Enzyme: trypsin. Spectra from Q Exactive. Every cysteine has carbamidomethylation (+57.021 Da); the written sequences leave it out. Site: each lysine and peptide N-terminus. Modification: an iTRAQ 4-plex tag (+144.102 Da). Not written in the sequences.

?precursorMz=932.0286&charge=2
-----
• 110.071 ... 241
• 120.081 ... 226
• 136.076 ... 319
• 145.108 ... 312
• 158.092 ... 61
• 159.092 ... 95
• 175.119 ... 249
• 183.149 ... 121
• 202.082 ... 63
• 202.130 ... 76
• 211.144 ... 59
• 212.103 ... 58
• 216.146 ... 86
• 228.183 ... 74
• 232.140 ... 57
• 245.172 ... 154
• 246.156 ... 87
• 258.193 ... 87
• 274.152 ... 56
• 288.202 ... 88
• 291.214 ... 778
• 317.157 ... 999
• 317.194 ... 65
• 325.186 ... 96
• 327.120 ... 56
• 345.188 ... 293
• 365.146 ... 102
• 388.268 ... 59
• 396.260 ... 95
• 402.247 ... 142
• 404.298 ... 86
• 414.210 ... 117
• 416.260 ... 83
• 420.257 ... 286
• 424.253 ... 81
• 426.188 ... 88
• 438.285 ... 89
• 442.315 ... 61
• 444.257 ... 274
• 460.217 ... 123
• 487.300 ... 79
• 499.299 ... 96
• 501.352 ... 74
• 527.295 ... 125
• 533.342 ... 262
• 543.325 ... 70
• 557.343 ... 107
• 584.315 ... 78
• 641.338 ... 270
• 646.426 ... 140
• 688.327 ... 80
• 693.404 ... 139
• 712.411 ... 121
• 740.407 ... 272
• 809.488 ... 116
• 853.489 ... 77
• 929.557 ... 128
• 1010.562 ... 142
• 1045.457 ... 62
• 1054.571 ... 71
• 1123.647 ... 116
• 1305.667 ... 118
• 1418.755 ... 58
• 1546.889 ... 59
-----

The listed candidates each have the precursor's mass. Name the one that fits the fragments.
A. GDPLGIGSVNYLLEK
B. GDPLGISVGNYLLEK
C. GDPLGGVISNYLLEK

It is C, GDPLGGVISNYLLEK.

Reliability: 0.99
Fragment annotation:
- imm. Y, 136.076
- whole tag, 145.108
- internal PL-CO, 183.149
- internal SN, 202.082
- b1, 202.130
- internal PL, 211.144
- y1, 291.214
- b2, 317.157
- internal PLGG, 325.186
- internal SNY, 365.146
- y2-H2O, 402.247
- b3, 414.210
- y2, 420.257
- internal PLGGV, 424.253
- a4, 499.299
- b4, 527.295
- y3, 533.342
- b5, 584.315
- b6, 641.338
- y4, 646.426
- a7, 712.411
- b7, 740.407
- y5, 809.488
- b8, 853.489
- y7, 1010.562
- b10, 1054.571
- y8, 1123.647
- y13, 1546.889